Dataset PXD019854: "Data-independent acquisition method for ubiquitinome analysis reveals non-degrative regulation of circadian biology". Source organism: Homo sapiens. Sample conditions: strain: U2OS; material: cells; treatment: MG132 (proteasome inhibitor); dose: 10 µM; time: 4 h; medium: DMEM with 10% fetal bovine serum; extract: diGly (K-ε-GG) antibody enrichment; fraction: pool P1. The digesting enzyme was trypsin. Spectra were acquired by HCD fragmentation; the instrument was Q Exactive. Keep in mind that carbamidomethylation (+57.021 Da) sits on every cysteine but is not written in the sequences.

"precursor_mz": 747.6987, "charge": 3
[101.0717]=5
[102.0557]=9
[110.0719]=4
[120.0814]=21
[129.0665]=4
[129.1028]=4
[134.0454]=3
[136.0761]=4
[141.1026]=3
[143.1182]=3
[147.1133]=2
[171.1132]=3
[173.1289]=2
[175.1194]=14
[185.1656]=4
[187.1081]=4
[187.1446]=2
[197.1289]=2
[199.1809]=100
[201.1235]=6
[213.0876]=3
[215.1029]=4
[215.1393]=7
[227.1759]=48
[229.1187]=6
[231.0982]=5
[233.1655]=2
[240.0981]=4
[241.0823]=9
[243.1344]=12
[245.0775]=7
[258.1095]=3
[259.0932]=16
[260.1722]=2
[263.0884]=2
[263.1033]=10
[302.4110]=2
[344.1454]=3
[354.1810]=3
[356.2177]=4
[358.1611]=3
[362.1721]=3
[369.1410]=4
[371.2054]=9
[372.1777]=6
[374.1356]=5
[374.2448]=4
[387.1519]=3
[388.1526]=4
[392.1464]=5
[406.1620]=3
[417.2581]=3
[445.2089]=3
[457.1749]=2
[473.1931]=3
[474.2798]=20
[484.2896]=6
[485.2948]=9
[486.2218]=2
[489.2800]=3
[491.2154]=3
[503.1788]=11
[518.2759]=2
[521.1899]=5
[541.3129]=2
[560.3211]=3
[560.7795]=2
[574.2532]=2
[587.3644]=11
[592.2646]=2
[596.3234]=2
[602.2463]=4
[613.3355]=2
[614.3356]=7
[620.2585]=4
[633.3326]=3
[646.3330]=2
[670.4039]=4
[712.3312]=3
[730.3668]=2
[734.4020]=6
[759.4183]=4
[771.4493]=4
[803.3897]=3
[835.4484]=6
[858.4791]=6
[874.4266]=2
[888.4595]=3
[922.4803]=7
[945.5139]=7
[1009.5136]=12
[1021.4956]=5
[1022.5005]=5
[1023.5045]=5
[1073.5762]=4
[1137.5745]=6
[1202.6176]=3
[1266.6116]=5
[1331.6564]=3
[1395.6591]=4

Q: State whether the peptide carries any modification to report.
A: Yes. To be listed: oxidation on M14 and a diglycine remnant of ubiquitin on K17.

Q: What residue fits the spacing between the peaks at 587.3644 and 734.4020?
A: The spacing comes out at 147.0376. That corresponds to methionine (M) with oxidation, residue mass 147.0354.

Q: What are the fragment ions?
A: y1 (175.1194), y2 (417.2581), y3 (474.2798), y4 (587.3644), y5 (734.4020), y6 (835.4484), y7 (922.4803), y8 (1009.5136), y9 (1137.5745), y10 (1266.6116), y11 (1395.6591), b2 (227.1759), b3 (356.2177), y5-CH4SO (670.4039), y6-CH4SO (771.4493), y7-CH4SO (858.4791), y8-CH4SO (945.5139), y9-CH4SO (1073.5762), y9-NH3++ (560.7795), y10-CH4SO (1202.6176), y11-CH4SO (1331.6564), a2 (199.1809), int LG-CO (143.1182), int LG (171.1132), int DV-CO (187.1081), int VE-CO (201.1235), int DV (215.1029), int LE-CO (215.1393), int VE (229.1187), int EE-CO (231.0982), int EQ-H2O (240.0981), int EE-H2O (241.0823), int LE (243.1344), int EQ (258.1095), int EE (259.0932), int FD (263.1033), int DVE (344.1454), int VEE (358.1611), int FDV (362.1721), int EEQ-H2O (369.1410), int LEE (372.1777), int EFD-H2O (374.1356), int EEQ (387.1519), int EEF-H2O (388.1526), int EFD (392.1464), int EEF (406.1620), int DVEE (473.1931), int VEEQ (486.2218), int EFDV (491.2154), int EEFD (521.1899), imm. Q (101.0717), imm. E (102.0557), imm. F (120.0814)

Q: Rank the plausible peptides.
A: ILEEFDVEEQSSTM(+15.99)LGK(+114.04)R
Probability correct: 0.99

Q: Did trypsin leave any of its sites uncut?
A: Zero missed sites.